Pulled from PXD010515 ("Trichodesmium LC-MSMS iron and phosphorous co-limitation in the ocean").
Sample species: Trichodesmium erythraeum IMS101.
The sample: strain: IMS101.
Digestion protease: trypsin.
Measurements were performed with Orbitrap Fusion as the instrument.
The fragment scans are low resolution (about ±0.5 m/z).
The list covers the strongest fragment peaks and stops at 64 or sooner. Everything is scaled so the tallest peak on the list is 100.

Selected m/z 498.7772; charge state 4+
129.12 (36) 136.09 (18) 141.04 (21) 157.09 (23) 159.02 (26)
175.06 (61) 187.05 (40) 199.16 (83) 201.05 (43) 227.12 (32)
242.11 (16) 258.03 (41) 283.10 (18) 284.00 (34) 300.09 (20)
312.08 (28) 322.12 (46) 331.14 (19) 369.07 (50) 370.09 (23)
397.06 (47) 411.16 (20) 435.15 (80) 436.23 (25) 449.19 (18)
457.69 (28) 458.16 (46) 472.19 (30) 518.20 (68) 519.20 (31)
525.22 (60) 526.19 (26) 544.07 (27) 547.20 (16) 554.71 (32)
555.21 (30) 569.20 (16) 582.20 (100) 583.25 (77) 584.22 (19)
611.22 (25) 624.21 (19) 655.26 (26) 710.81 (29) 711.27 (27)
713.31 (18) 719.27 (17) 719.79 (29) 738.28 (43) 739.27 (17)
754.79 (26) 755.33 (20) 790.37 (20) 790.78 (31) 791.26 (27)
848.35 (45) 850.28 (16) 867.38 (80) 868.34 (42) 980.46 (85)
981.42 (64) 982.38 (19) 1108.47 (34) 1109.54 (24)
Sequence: ILADAAESLKLENVNVHR
Match confidence: confident
Modifications: none | Molecular formula: C86H146N26O28 | Theoretical neutral mass: 1991.0800 Da | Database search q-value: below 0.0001 | From protein: S-methyl-5'-thioadenosine phosphorylase (mtnP, Q10YC7)
Fragment assignments: 980.46 = y8+, 199.16 = a2+, 867.38 = y7+, 981.42 = y8+ isotope, 175.06 = y1+, 525.22 = y4+, 848.35 = y15++, 738.28 = y6+, 868.34 = y7+ isotope, 1108.47 = y9+, 227.12 = b2+, 554.71 = y9++, 790.78 = y14++, 555.21 = b6+, 719.79 = y12++, 312.08 = y2+, 791.26 = b15++, 526.19 = y4+ isotope, 754.79 = y13++, 655.26 = y11++, 611.22 = y10++, 1109.54 = y9+ isotope, 157.09 = y1-H2O+, 411.16 = y3+, 624.21 = y5+, 739.27 = y6+ isotope